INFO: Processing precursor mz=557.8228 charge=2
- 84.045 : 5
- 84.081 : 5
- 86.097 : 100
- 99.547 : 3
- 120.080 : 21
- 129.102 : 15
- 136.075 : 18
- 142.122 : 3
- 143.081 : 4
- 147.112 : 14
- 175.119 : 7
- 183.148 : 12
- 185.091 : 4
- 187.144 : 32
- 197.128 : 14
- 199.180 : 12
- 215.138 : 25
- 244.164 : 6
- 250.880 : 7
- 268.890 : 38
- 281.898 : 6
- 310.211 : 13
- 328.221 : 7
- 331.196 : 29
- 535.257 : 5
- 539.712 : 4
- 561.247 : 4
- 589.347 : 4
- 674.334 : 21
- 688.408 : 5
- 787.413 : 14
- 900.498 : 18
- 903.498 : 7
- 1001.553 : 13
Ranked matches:
* ITLIIDDPSK	almost certain
Formula: C50H87N11O17
Stretches of unproven order: P8-S9
Peak assignments: 84.081 = imm K-17, 86.097 = imm L/I, 129.102 = y1-18, 147.112 = y1, 185.091 = internal PS, 187.144 = a2, 197.128 = b2-18, 215.138 = b2, 310.211 = b3-18, 328.221 = b3, 331.196 = y3, 561.247 = y5, 674.334 = y6, 787.413 = y7, 900.498 = y8, 1001.553 = y9

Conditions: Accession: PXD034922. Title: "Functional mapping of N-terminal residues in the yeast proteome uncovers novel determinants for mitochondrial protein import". Organism(s): Saccharomyces cerevisiae. The study tests whether N-terminal acetyltransferases NatA, NatB and NatC bind translating ribosomes that make specific sets of proteins, especially mitochondrial precursors for NatC. Protein A-tagged catalytic subunits (Ard1p, Nat3p, Mak3p) were immunoprecipitated by selective translating ribosome affinity purification, with an untagged strain as control. Co-purified proteins were identified by label-free LC-MS/MS in two independent experiments. Conditions of this sample: strain: BY4741; material: cells; genotype: NAT3-protein A tagged; treatment: bait Nat3p (NatB); extract: IgG affinity purification of translating ribosomes (sel-TRAP). For digestion, trypsin was used. Note that the data were acquired on Q Exactive with HCD fragmentation.